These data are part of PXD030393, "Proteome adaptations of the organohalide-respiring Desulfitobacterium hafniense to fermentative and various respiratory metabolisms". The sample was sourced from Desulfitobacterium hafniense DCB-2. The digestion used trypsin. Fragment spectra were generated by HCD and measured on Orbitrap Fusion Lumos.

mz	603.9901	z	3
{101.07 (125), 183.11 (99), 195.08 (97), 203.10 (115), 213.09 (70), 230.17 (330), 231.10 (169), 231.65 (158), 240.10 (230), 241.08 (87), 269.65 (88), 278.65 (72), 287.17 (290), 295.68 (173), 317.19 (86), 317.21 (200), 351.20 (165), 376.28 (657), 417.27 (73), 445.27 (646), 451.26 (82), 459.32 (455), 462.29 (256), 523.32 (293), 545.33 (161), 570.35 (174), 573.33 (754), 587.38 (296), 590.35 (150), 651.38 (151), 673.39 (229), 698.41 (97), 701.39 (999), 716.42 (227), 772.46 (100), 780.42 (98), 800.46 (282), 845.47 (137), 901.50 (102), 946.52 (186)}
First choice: [+229.1629]-SQQQVTEEQM[+15.9949]K[+229.1629] [0.99]
Explained intensity: 75% | Bond coverage: 10 of 10 | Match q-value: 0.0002 | Order not shown by the fragments: none
Ions assigned:
| m/z | ion |
|---|---|
| 101.07 | imm(Q) |
| 203.10 | internal TE-CO |
| 213.09 | internal TE-H2O |
| 230.17 | whole tag |
| 231.10 | internal TE |
| 317.21 | b1 |
| 376.28 | y1 |
| 417.27 | a2 |
| 445.27 | b2 |
| 459.32 | y2-CH4SO |
| 523.32 | y2 |
| 545.33 | a3 |
| 573.33 | b3 |
| 587.38 | y3-CH4SO |
| 651.38 | y3 |
| 673.39 | a4 |
| 701.39 | b4 |
| 716.42 | y4-CH4SO |
| 772.46 | a5 |
| 780.42 | y4 |
| 800.46 | b5 |
| 845.47 | y5-CH4SO |
| 901.50 | b6 |
| 946.52 | y6-CH4SO |